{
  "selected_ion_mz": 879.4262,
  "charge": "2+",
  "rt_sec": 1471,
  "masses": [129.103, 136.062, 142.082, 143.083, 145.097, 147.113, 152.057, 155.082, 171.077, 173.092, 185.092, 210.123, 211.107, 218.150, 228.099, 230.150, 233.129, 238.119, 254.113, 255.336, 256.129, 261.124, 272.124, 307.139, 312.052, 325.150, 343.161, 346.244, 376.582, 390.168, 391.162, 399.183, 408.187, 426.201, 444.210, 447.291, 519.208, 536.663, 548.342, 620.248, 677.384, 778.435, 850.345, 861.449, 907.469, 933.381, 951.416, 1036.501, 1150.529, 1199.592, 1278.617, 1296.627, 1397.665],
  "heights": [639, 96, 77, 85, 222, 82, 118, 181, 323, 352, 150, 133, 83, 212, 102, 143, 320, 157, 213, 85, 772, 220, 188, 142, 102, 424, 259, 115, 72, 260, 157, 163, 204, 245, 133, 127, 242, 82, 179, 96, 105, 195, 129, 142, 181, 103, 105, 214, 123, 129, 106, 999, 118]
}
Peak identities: 147.11 is y(1) +K; 218.15 is y(2) +A; 346.24 is y(3) +K; 447.29 is y(4) +T; 548.34 is y(5) +T; 677.38 is y(6) +E; 778.44 is y(7) +T; 907.47 is y(8) +E; 1036.50 is y(9) +E; 1199.59 is y(10) +Y; 1296.63 is y(11) +P; 1397.67 is y(12) +T; 173.09 is b(2) +AT; 129.10 is y(1)-H2O; 1278.62 is y(11)-H2O; 155.08 is b(2)-H2O; 256.13 is b(3)-H2O; 343.16 is b(4)-H2O; 444.21 is b(5)-H2O; 145.10 is a(2); 230.15 is TK internal; 233.13 is PY-CO internal; 261.12 is PY internal; 390.17 is PYE internal; 519.21 is PYEE internal
Putative IDs:
1. ATTSTPYEETETTKAK	firm, 99%
Molecular formula: C74H120N18O31
Theoretical neutral mass: 1756.8367 Da
Error: +0.7 ppm
Matched intensity: 61%
Backbone bonds with an ion: 13 of 15
From protein: Transcription factor A, mitochondrial (ALT_8241, A0AAN4PQI5)
Observed mass: 1756.838 Da

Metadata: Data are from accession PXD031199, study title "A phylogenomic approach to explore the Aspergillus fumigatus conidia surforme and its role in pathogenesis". Sample conditions: material: conidial surface peptides (trypsin shaving); medium: potato dextrose agar. Proteins were proteolysed with trypsin. Acquisition was done on Q Exactive HF.